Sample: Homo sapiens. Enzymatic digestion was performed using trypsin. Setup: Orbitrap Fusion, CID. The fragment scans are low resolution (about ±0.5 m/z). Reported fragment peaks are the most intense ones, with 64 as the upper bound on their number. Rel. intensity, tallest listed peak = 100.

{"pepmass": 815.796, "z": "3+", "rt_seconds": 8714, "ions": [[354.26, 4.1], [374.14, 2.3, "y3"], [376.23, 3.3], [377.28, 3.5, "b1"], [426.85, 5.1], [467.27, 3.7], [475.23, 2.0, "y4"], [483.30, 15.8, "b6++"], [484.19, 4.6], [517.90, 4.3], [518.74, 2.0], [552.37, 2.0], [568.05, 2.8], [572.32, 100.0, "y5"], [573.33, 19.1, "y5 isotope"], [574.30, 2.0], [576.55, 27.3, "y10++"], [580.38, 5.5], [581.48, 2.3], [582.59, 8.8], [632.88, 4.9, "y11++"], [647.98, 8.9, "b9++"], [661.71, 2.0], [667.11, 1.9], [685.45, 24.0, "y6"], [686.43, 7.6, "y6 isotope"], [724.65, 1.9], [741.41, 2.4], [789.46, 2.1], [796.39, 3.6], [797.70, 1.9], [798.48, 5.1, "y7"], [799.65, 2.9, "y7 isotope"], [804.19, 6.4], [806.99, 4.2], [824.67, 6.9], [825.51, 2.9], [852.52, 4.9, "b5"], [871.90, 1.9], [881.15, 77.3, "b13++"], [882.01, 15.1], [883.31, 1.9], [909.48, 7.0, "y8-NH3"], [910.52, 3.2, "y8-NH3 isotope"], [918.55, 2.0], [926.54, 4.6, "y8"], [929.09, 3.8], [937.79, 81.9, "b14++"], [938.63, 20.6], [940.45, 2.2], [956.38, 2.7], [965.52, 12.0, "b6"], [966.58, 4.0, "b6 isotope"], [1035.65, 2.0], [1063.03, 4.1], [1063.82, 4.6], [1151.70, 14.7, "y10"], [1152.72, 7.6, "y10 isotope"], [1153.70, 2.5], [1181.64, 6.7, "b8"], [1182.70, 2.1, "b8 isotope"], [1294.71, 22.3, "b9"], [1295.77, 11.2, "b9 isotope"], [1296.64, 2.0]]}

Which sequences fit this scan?
* (+229.16)-FAQYLISELPQQILPTAQR, 99%

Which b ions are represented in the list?
b1, b5, b6, b8, b9, b13 and b14.

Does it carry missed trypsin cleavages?
It has none.